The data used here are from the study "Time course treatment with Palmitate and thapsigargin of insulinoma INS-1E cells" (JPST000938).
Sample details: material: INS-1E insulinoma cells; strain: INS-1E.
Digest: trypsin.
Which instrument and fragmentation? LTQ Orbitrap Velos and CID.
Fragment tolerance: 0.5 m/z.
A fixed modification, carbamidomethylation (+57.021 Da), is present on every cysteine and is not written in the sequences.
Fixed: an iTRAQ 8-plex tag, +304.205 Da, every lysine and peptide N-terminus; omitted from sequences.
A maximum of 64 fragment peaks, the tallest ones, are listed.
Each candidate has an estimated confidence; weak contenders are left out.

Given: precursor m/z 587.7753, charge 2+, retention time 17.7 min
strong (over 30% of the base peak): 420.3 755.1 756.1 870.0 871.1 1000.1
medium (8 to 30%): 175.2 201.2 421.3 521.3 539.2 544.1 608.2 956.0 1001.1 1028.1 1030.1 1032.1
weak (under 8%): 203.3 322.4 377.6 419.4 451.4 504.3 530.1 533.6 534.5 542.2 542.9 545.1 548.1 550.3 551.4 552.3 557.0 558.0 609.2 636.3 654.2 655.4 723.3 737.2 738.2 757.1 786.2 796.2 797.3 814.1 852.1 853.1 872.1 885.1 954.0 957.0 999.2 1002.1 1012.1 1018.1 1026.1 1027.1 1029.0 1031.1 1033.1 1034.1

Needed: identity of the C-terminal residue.
R (arginine).

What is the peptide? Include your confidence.
DFSCADR
Reliability: high

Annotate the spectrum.
| m/z | ion |
|---|---|
| 175.2 | y1 |
| 521.3 | y4 |
| 608.2 | y5 |
| 755.1 | y6 |
| 420.3 | b1 |
| 654.2 | b3 |
| 737.2 | y6-H2O |
| 636.3 | b3-H2O |
| 539.2 | a2 |
| 421.3 | b1 M+1 |
| 609.2 | y5 M+1 |
| 756.1 | y6 M+1 |